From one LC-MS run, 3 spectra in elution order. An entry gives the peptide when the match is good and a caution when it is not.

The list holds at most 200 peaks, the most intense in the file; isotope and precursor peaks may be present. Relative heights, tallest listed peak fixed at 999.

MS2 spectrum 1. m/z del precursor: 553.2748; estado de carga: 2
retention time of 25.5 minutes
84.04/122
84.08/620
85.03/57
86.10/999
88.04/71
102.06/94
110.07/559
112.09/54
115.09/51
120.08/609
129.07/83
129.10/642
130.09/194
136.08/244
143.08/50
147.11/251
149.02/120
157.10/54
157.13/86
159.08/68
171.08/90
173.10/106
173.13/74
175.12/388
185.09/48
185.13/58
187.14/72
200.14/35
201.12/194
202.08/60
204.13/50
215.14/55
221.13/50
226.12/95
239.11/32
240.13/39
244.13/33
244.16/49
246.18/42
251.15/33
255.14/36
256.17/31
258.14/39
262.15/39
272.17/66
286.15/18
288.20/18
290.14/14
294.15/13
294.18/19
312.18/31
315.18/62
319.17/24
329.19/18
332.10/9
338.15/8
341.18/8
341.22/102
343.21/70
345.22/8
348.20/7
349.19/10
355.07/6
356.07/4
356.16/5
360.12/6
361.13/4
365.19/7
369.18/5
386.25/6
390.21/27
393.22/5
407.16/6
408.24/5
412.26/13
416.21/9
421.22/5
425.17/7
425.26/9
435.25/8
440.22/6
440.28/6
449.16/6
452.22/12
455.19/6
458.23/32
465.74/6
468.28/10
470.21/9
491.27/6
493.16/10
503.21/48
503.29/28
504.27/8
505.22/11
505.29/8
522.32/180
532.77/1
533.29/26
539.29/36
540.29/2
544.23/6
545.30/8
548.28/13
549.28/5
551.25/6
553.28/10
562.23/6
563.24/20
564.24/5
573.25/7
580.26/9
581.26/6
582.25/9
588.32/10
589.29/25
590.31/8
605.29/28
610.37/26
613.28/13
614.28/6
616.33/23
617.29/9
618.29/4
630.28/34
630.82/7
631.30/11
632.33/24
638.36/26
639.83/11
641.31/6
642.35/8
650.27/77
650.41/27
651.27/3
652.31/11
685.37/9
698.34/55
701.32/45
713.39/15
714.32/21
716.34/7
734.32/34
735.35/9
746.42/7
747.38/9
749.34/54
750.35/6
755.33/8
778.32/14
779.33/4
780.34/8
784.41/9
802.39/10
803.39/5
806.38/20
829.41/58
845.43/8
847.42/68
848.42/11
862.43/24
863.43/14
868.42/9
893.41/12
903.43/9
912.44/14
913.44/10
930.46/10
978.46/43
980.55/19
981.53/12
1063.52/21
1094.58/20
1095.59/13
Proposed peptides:
- GSVLVSSGEDR (prob. 30%)
Neutral mass: 1104.535 Da
Fragment ions: 175.12 y1 | 290.14 y2 | 563.24 y5 | 650.27 y6 | 749.34 y7 | 862.43 y8 | 244.13 b3 | 226.12 b3-H2O | 553.28 prec^2 | 84.04 E-H2O immonium | 86.10 L/I immonium | 88.04 D immonium | 102.06 E immonium | 112.09 R-NH3 immonium | 651.27 y6 13C | 863.43 y8 13C

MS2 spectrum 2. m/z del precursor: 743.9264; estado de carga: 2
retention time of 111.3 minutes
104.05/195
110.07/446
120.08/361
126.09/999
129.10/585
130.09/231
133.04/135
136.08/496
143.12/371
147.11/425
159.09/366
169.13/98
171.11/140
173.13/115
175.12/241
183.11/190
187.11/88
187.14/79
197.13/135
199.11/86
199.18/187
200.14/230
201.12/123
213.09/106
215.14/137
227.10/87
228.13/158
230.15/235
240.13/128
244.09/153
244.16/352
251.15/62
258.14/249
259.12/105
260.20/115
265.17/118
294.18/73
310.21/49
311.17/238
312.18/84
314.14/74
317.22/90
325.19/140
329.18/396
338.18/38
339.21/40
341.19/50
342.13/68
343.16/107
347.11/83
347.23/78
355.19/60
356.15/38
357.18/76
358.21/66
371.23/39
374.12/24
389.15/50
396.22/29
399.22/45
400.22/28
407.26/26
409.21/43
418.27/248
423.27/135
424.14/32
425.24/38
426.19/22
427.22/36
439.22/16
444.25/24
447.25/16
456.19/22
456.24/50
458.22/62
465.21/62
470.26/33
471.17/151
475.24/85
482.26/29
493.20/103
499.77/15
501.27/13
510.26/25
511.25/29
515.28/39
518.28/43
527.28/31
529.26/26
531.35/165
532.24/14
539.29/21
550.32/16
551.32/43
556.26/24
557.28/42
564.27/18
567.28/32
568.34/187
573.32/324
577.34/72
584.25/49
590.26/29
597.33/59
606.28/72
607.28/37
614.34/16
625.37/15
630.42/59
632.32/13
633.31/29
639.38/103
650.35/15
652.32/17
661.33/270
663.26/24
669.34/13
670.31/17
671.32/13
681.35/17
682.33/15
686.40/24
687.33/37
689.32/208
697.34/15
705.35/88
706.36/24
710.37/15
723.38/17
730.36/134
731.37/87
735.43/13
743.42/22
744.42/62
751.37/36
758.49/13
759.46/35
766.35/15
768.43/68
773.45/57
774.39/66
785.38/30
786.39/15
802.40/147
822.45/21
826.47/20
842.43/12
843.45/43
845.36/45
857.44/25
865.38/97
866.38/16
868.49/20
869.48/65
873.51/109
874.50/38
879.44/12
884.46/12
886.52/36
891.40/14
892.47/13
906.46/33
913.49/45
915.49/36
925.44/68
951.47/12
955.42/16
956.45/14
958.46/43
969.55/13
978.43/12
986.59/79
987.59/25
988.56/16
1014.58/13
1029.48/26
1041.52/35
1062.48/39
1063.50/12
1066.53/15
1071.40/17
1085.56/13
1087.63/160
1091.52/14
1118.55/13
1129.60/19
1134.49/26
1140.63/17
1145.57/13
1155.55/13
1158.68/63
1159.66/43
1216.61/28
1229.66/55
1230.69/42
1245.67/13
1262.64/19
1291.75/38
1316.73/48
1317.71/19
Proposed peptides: none found
Neutral mass: 1485.838 Da

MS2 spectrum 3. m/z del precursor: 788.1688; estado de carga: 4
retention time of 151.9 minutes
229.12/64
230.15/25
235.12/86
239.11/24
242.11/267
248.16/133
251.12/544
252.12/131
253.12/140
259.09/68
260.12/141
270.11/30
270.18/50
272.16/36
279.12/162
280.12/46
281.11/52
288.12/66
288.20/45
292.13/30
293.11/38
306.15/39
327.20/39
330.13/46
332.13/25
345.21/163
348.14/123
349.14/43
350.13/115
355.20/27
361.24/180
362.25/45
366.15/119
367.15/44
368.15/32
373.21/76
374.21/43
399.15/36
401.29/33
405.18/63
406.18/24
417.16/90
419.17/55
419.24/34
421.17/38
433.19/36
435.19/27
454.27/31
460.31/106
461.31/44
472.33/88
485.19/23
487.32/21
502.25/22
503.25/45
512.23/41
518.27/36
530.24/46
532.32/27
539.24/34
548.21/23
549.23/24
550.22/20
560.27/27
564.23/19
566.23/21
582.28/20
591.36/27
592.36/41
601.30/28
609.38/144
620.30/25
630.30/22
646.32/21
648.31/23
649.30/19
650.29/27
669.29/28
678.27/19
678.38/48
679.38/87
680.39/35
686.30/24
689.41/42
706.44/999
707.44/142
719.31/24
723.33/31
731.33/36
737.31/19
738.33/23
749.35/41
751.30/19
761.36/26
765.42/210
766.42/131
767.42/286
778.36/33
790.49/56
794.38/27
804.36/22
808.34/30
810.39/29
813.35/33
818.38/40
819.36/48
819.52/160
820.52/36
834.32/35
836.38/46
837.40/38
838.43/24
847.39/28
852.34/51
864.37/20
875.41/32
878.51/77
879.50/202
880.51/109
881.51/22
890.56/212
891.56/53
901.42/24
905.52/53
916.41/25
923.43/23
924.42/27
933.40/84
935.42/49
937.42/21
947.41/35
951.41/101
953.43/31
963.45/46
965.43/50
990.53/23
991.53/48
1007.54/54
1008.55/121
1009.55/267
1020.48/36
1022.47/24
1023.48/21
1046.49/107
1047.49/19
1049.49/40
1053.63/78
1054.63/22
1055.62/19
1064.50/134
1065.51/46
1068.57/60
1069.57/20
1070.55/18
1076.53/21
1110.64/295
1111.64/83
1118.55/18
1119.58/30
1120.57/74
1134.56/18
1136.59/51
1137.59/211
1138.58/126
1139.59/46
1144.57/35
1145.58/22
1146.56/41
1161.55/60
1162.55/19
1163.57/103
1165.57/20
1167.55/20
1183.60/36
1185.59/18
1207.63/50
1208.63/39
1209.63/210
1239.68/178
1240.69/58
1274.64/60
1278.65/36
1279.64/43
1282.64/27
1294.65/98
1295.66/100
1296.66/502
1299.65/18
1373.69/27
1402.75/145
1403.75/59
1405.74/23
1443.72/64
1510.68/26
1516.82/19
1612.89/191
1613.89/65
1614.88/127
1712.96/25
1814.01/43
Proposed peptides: unknown
Neutral mass: 3148.646 Da

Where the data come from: Organism(s): Schistosoma mansoni. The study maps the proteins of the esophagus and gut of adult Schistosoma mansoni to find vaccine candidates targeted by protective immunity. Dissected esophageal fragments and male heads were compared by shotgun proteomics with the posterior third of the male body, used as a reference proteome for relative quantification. Sample conditions: material: male head; time: adult, 45 days after mouse infection; sex: male. Protease: trypsin.